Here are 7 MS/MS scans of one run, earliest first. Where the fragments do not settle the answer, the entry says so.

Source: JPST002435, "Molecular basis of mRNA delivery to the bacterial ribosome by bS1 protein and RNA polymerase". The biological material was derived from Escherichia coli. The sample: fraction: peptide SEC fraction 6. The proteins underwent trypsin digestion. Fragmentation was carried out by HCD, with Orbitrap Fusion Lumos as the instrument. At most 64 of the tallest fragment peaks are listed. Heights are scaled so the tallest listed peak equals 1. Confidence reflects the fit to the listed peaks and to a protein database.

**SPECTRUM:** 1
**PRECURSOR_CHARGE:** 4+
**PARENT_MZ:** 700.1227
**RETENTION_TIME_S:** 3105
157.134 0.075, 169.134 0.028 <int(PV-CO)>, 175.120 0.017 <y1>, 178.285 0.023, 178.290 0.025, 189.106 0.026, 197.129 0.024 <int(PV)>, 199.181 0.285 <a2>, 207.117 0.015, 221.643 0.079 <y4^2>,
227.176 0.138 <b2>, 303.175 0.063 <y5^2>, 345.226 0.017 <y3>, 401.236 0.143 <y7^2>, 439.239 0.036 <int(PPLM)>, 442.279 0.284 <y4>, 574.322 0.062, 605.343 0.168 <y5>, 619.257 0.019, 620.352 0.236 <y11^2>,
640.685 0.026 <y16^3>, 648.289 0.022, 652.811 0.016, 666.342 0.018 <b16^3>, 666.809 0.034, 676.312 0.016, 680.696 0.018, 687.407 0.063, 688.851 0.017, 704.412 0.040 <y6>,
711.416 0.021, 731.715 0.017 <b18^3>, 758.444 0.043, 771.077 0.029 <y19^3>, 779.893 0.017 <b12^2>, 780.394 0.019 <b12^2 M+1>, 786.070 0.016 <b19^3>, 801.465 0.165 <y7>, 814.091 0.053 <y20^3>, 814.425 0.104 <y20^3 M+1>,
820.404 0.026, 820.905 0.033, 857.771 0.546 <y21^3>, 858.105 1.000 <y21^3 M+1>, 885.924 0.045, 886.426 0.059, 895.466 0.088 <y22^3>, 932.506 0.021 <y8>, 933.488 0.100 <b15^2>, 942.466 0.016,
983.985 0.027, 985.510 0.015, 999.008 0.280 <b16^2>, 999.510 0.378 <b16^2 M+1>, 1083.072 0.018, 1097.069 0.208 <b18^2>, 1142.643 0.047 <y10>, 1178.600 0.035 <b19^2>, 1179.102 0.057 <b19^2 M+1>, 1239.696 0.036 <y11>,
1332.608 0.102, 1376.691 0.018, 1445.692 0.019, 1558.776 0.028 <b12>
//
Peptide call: IIMEYLDE[Methyl]RFPHPPLMPVYPVAR
ID confidence: 30%
Other contenders: IIME[Methyl]YLDERFPHPPLMPVYPVAR (prob. 30%); IIMEYLDER[Methyl]FPHPPLMPVYPVAR (prob. 15%); IIMEYLD[Methyl]ERFPHPPLMPVYPVAR (prob. 10%)
These differ only in where the modification sits.
Organism: Escherichia coli; Observed mass: 2796.462 Da

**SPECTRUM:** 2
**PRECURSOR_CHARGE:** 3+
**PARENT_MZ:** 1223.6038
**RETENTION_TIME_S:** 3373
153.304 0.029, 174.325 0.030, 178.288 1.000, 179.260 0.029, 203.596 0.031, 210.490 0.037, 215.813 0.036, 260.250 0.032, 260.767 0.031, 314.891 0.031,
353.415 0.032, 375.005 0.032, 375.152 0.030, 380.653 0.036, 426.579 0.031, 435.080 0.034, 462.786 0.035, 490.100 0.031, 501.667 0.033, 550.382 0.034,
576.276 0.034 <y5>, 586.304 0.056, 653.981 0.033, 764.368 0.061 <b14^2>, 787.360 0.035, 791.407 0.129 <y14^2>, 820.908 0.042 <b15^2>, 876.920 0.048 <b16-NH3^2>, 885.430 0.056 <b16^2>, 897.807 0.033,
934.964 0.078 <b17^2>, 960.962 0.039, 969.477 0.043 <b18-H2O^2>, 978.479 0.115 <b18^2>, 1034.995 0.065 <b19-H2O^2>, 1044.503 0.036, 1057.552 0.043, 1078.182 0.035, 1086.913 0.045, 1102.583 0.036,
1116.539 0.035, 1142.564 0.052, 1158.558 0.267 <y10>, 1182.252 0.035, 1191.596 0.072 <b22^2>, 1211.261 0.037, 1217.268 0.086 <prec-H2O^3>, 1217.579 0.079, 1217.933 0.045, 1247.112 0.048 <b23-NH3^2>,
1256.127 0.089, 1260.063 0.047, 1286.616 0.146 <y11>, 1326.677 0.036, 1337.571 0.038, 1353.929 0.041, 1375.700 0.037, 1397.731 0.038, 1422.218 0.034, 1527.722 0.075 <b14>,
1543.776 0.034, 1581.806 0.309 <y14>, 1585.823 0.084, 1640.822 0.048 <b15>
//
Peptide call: VENIVREEMNNAGAIEVSMPVVQPADLWQESGR as its M+1 isotope
ID confidence: 90%
Other contenders: none in contention
Bonds covered: 9 of 32; Organism: Escherichia coli; Observed mass: 3667.790 Da (M+1 peak); Stretches of unproven order: V1-A14, P20-V22, P24-W28, Q29-R33

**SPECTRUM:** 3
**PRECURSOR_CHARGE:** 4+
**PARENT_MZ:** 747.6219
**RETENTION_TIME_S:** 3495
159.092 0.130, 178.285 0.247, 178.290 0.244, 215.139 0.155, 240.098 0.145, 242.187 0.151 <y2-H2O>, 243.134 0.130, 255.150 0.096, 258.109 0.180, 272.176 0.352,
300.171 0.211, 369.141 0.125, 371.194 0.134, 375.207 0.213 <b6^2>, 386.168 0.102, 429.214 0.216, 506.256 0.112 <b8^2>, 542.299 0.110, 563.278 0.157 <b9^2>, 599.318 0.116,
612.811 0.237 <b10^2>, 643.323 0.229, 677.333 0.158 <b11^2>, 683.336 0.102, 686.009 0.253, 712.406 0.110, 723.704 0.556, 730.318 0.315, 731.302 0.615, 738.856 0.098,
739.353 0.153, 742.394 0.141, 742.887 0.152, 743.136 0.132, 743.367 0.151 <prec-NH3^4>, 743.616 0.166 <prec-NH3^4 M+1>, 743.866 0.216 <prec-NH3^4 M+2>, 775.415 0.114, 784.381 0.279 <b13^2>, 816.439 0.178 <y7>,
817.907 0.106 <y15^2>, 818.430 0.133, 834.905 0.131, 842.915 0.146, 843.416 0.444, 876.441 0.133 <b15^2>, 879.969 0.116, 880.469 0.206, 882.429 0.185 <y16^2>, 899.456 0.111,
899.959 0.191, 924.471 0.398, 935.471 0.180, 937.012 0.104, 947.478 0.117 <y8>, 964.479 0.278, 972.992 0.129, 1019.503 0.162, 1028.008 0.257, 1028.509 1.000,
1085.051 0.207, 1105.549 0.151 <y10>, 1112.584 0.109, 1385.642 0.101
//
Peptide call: HRLDVQFDNVEE[Methyl]AIAMSAMYAANHLK
ID confidence: 40%
Other contenders: none in contention
Observed mass: 2986.458 Da

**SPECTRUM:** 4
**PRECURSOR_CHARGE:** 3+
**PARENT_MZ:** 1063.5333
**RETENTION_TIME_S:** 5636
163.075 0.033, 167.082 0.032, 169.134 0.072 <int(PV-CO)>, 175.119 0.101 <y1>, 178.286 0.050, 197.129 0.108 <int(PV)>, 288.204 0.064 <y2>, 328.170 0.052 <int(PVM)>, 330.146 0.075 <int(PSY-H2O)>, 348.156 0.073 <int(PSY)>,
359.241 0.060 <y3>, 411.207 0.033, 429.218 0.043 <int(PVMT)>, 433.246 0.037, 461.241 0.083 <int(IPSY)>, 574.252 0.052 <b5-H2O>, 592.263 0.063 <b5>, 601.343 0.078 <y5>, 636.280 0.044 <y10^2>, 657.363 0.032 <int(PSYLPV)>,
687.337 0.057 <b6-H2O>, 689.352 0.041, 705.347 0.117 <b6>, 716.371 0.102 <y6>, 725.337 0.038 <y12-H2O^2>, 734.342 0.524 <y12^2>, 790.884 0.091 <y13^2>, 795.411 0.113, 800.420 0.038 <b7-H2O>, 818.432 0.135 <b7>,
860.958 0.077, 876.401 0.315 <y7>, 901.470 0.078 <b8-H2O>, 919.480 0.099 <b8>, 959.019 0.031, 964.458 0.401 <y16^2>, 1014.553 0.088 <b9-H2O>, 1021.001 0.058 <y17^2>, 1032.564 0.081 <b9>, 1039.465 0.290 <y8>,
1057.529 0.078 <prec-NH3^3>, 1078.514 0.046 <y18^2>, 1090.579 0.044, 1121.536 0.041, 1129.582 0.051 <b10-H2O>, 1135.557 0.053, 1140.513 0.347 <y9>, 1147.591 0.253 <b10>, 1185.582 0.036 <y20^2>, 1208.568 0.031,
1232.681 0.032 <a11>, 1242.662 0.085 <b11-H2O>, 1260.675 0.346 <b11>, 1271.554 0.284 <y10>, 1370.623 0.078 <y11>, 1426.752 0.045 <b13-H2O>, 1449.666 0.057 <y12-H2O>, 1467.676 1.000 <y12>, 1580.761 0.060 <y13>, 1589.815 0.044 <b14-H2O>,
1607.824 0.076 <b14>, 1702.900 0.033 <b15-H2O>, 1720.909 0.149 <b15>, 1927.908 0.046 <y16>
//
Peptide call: ELEGYLLTLDIPSYLPVMTYC[Carbamidomethyl]DNQALR as its M+1 isotope
ID confidence: 99%
Other contenders: none in contention
Bonds covered: 19 of 26; Organism: Escherichia coli; Observed mass: 3187.578 Da (M+1 peak); Stretches of unproven order: E1-Y5, P12-Y14, N23-Q24

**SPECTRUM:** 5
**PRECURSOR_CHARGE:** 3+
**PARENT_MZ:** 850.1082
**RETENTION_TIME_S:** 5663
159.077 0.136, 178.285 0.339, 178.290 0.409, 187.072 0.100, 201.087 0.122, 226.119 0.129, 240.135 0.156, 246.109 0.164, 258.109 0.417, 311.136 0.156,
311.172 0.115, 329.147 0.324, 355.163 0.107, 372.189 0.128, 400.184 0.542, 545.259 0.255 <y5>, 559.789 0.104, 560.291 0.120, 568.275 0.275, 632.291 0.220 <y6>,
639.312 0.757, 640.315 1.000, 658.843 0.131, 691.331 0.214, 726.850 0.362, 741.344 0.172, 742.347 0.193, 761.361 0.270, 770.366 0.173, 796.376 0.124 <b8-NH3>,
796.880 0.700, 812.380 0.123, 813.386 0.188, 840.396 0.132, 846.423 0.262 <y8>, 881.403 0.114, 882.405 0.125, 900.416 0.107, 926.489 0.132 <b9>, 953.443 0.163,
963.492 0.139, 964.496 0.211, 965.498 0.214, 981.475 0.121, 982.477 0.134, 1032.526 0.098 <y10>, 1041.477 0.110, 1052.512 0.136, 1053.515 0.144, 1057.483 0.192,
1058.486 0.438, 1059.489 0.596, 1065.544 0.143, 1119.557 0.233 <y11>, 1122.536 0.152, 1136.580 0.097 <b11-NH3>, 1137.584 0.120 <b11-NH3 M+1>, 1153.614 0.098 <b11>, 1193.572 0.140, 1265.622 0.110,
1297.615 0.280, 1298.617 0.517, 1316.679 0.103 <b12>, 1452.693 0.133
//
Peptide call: LGVEN[Deamidated]DIALLNYLSSVTLSPADKD
ID confidence: 80%
Other contenders: none in contention
Observed mass: 2547.303 Da

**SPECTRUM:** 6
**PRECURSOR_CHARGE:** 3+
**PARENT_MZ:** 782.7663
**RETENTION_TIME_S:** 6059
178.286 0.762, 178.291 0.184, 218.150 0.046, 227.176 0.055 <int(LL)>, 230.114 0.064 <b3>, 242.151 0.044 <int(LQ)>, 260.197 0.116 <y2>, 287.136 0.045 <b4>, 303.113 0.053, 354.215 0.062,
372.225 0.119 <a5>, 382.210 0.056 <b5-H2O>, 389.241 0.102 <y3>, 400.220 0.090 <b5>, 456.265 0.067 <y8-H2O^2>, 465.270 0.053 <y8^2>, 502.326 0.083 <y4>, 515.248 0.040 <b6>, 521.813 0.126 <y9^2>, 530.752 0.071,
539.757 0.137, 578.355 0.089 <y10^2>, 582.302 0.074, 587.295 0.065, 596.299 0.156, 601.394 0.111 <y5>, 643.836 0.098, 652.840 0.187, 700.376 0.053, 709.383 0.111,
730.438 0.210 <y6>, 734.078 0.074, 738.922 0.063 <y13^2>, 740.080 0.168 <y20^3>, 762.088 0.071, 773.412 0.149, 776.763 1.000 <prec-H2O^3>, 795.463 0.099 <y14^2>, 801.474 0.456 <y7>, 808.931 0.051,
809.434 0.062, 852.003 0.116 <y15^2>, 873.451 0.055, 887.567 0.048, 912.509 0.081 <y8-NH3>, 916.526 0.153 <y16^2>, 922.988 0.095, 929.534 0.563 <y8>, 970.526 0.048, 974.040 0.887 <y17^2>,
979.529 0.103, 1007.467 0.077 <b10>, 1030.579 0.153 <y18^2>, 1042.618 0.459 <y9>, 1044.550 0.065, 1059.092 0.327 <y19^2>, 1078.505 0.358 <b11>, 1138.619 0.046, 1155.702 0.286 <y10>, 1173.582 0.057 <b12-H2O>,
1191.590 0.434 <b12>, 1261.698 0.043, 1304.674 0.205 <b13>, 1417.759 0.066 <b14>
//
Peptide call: AGTGIDELLDAILLQAEVLELK with a sodium ion in place of a proton (+21.982 Da) (unlocalised)
ID confidence: 90%
Other contenders: none in contention
Organism: Escherichia coli; Observed mass: 2345.277 Da

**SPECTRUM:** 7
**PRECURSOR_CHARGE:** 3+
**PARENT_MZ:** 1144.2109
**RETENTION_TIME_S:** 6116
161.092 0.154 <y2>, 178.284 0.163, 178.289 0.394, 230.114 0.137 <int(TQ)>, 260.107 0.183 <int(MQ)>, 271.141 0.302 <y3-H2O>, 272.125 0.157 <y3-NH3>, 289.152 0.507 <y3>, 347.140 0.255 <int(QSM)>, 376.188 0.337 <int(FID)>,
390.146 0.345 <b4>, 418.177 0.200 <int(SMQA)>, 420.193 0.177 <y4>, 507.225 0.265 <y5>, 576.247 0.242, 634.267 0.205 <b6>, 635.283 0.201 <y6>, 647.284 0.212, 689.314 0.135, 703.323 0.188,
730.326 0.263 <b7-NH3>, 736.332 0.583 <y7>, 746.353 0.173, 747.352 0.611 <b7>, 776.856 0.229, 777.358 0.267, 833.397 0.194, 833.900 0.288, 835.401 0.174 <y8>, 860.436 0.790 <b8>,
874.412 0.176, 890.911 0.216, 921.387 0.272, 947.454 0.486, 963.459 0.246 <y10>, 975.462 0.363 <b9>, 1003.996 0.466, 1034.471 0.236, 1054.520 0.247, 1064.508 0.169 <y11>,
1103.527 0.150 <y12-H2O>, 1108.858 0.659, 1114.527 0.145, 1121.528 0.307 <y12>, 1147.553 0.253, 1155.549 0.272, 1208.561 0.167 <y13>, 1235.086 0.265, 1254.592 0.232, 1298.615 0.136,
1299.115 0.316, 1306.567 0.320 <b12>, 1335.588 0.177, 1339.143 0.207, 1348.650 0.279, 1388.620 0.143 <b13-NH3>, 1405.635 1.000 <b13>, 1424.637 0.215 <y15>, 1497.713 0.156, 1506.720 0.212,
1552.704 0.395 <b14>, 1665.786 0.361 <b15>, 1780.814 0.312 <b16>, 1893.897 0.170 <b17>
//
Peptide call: SGMNPFLLDSEDVFIDLLTDSGTGAVTQSMQAA
ID confidence: 99%
Other contenders: none in contention
Precursor mass error: +4.4 ppm; Bonds covered: 23 of 32; Organism: Escherichia coli; Observed mass: 3429.611 Da; Stretches of unproven order: S1-N4, P5-F6, S10-D12, T19-D20, G24-A25